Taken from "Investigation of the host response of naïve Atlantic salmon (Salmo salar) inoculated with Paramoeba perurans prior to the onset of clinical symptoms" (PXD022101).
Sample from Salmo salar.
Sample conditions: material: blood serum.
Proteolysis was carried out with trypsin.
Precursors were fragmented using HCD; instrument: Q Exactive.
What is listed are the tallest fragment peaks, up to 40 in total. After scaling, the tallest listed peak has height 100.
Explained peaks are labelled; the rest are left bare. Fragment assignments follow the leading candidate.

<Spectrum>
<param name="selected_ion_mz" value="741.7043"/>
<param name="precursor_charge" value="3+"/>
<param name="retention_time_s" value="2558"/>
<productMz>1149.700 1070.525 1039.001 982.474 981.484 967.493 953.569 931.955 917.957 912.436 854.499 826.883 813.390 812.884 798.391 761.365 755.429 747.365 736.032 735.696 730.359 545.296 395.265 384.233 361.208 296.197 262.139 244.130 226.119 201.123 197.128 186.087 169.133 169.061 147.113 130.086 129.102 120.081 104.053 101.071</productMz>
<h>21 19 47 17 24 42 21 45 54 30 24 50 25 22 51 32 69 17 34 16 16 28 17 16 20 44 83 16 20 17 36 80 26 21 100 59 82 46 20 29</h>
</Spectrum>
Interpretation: unassigned
Measured neutral mass: 2222.091 Da